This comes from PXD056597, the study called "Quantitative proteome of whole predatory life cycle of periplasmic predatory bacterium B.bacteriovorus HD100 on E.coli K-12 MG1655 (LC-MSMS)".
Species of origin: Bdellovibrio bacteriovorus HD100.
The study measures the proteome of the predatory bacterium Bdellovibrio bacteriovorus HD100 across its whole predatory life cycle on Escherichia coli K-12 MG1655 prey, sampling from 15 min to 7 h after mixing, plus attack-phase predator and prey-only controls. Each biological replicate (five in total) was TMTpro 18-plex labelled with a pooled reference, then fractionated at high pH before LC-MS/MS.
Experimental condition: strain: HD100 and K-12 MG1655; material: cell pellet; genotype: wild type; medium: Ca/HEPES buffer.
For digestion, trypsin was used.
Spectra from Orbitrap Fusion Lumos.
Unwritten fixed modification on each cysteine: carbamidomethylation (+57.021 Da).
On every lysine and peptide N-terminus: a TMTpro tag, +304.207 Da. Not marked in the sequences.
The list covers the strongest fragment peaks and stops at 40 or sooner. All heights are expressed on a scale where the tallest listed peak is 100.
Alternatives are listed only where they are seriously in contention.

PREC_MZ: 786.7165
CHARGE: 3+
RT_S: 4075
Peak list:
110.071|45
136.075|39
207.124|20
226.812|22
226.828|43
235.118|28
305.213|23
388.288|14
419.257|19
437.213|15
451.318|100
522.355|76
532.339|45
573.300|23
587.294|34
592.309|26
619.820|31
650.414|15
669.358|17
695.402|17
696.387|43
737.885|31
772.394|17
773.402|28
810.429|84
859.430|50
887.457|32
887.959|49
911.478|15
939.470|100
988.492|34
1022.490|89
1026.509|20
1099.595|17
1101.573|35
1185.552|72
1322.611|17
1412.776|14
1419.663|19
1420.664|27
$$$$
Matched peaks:
- b5, 939.470
- y8, 1022.490
- b4, 810.429
- y9, 1185.552
- y7, 859.430
- immonium H, 110.071
- b2, 532.339
- immonium Y, 136.075
- b7^2+, 587.294
- int(PH), 235.118
- y11 isotope, 1420.664
- cleaved tag, 305.213
- int(PH-CO), 207.124
- b1, 419.257
- y11, 1419.663
- b3, 695.402
- y10, 1322.611
- y6, 772.394
- a5, 911.478
Potential peptides: {"NLYDEPHYYSALSYYR": "almost certain"}
Chemical formula: C104[13C]7H153N23[15N]2O32; Precursor mass error: -0.5 ppm; Matched intensity: 52%; Neutral mass: 2357.128 Da
Another precursor seems to contribute: YIDYELHVHALDYNQSNNQAK [z=4] - y1 451.318, y2 522.355, y3 650.414, b3 696.387, b5 988.492, b6 1101.573